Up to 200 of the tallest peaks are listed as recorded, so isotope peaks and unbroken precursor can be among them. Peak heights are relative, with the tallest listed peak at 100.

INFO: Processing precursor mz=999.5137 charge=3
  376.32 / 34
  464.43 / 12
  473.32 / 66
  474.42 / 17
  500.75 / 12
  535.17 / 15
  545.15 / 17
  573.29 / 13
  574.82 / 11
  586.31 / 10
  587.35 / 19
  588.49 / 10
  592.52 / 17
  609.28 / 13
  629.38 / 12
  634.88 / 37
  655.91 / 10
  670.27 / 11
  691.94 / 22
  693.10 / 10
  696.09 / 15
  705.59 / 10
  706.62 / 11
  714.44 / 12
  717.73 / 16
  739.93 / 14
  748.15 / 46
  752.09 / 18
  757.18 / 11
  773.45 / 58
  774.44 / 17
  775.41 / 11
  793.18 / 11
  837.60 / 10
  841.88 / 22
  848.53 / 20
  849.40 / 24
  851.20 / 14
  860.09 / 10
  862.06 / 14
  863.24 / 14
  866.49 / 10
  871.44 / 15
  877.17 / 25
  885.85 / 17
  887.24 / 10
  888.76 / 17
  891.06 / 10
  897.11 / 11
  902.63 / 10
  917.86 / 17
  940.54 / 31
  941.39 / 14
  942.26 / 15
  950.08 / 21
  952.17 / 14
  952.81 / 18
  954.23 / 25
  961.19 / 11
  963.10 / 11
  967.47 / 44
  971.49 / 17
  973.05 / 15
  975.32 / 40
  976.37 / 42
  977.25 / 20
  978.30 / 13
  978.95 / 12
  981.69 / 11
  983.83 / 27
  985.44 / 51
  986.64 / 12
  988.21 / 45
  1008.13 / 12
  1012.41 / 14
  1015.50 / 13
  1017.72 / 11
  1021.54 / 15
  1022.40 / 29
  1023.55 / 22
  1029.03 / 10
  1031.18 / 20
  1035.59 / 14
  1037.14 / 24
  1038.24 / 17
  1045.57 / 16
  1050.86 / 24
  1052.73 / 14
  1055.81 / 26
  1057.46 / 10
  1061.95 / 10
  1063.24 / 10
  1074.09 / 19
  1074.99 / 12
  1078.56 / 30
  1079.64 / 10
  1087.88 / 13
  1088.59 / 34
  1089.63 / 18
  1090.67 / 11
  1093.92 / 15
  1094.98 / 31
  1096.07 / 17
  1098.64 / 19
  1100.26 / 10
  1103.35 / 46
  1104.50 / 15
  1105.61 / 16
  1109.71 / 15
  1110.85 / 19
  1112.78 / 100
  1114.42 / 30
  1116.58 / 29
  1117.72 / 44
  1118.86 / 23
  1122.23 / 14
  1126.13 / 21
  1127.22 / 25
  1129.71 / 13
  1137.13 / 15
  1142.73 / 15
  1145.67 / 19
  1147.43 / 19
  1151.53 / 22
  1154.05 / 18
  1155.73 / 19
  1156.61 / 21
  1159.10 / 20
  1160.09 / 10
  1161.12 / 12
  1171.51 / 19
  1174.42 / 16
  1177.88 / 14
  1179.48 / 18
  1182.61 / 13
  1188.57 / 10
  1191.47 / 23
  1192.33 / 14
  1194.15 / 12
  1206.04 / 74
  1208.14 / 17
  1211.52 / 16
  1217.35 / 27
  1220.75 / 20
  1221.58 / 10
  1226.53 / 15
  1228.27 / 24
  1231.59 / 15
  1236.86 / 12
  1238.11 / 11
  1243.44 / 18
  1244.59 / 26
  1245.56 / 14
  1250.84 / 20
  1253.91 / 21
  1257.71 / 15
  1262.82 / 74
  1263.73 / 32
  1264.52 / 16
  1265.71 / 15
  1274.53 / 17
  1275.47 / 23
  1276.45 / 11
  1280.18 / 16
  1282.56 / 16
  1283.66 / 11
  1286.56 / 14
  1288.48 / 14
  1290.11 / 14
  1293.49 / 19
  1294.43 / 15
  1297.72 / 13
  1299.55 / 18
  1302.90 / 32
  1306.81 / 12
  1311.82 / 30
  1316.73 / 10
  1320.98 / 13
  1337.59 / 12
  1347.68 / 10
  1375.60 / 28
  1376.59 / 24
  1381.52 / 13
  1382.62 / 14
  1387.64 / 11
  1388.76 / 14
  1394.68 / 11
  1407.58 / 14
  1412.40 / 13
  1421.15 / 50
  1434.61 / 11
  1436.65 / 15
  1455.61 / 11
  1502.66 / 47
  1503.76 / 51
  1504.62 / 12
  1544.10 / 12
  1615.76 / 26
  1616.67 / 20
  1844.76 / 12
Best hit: (tmt)-GTFPC(nem)DISVLDIHQDLDWNPK(tmt)
Chance of being right: 0.99
Calculated monoisotopic mass: 2995.5155 Da
Mass error: +1.2 ppm
Share of listed intensity explained: 24%
Backbone bonds with an ion: 13 of 20
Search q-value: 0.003
Protein: Ubiquitin carboxyl-terminal hydrolase 47 (Usp47, Q8BY87)
Residues: 1278-1298
Residues the ladder does not order: G1-F3, P4-D6, S8-V9, D15-D17
Peak assignments:
376.32 y1
473.32 y2
474.42 y2 isotope
535.17 b3
587.35 y3
748.15 y10(2+)
752.09 b11(2+)
773.45 y4
774.44 y4 isotope
862.06 y12(2+)
877.17 b13(2+)
975.32 b6
1088.59 b7
1089.63 b7 isotope
1112.78 b17(2+)
1116.58 y7
1206.04 b18(2+)
1231.59 y18(2+)
1244.59 y8
1245.56 y8 isotope
1262.82 b19(2+)
1274.53 b9
1387.64 b10
1502.66 b11
1503.76 b11 isotope
1615.76 b12
1616.67 b12 isotope

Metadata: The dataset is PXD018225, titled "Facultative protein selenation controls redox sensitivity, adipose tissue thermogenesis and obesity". In terms of species, the sample is from Mus musculus. For digestion, trypsin was used. Acquired on LTQ Orbitrap Velos with CID. MS2 resolution: low (0.5 m/z tolerance).